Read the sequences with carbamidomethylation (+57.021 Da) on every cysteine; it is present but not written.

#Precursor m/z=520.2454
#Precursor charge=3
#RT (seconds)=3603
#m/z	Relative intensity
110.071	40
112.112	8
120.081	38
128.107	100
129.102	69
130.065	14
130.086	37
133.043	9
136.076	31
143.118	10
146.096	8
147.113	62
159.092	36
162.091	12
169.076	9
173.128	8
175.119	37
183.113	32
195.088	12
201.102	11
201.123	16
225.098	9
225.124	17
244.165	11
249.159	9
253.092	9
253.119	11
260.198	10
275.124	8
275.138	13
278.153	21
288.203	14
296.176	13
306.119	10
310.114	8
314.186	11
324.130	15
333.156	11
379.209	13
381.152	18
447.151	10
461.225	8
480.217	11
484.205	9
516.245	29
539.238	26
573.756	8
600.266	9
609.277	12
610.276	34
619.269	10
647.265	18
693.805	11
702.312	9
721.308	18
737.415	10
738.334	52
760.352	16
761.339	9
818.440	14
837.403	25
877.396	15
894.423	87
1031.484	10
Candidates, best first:
1. (ac)-LWADHGVQACFGR (almost certain)
Calculated mass: 1557.7147 Da | Precursor mass error: -0.2 ppm | Explained intensity: 55% | Backbone bonds with an ion: 11 of 12 | Protein's organism: Homo sapiens | Observed mass: 1557.714 Da | Order not shown by the fragments: F11-G12
Fragment ions:
  110.071 Imm-H
  120.081 Imm-F
  128.107 a1
  133.043 Imm-C(cam)
  159.092 Imm-W
  175.119 y1
  195.088 internal-HG
  225.098 internal-DH-CO
  253.092 internal-DH
  310.114 internal-DHG
  314.186 a2
  324.130 internal-ADH
  333.156 b5 2+
  379.209 y3
  381.152 internal-ADHG
  516.245 y9 2+
  539.238 y4
  573.756 y10 2+
  600.266 y11-H2O 2+
  609.277 y11 2+
  610.276 y5
  693.805 y12-NH3 2+
  702.312 y12 2+
  721.308 y6-NH3
  738.334 y6
  837.403 y7
  877.396 y8-NH3
  894.423 y8
  1031.484 y9

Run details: In terms of species, the sample is from Homo sapiens. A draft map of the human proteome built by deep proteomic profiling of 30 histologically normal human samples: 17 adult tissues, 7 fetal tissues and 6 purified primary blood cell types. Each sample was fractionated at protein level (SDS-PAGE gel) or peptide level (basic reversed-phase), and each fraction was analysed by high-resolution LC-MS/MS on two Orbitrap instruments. Recorded for this sample: clinical group: histologically normal; time: adult; material: B cells; extract: SDS-PAGE gel protein fractionation; method: gel fractionation, LTQ Orbitrap Elite; fraction: 16. Peptides were generated by digestion with trypsin. Frag. method: HCD.